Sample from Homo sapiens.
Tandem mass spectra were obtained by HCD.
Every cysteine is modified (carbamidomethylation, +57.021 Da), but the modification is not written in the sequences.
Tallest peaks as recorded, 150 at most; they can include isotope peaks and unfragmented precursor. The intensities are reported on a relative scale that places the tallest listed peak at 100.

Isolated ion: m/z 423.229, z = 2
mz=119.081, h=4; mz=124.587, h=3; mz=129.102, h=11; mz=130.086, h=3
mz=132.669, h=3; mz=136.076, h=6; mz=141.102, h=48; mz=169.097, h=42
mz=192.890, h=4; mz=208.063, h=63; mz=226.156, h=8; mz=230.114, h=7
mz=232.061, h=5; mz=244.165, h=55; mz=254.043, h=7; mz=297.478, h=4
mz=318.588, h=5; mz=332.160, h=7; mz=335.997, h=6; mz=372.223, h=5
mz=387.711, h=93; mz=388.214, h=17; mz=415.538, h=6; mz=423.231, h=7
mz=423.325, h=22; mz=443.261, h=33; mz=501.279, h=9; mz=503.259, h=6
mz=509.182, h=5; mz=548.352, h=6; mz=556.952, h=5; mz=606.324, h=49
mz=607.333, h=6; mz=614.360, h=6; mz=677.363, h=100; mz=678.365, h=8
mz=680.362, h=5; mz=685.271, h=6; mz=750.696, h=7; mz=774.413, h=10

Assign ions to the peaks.
y2 +PK (244.165); y4 +GA (372.223); y5 +A (443.261); y6 +Y (606.324); y7 +A (677.363); y8 +P (774.413); y8²⁺ (387.711); b2 +AP (169.097); y1-H2O (129.102); y1-NH3 (130.086); y2-H2O (226.156); a2 (141.102); prec²⁺ (423.231); internal-PAY (332.160); imm(Y) (136.076); y8²⁺ isotope (388.214); y6 isotope (607.333); y7 isotope (678.365)

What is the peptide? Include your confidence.
APAYAGAPK (confidence 99%)

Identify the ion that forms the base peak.
The identity of the m/z 677.363 peak is y7: the last 7 residues (AYAGAPK), charge 1+.

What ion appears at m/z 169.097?
m/z 169.097 is identified as b2, representing the first 2 residues (AP), charge 1+.